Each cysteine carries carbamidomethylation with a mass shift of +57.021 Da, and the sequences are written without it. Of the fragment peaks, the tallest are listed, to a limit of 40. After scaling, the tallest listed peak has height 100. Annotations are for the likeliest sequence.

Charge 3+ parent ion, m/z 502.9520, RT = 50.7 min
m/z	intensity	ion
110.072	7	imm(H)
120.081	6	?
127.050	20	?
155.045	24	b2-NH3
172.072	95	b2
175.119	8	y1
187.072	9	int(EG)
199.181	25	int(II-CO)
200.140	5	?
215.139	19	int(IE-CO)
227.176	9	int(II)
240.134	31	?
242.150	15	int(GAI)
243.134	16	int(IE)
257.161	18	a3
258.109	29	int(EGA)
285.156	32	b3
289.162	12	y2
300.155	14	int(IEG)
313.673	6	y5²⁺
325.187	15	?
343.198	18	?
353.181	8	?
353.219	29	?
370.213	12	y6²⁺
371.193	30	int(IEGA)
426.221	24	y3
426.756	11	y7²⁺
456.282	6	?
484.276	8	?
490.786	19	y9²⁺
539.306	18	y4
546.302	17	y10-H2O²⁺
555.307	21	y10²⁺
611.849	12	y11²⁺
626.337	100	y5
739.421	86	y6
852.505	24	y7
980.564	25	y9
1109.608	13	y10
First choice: GNIIEGAIISLHNR
Estimated probability: 0.99
Not ruled out: none found
Molecular formula: C65H111N21O20 | Error: +1.8 ppm | Bond coverage: 11 of 13 | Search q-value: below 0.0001 | Taxon: Photorhabdus laumondii | Residues the ladder does not order: G1-N2, G6-A7

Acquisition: Organism: Photorhabdus laumondii. Cleaved with trypsin. The experiment used Q Exactive as its mass spectrometer.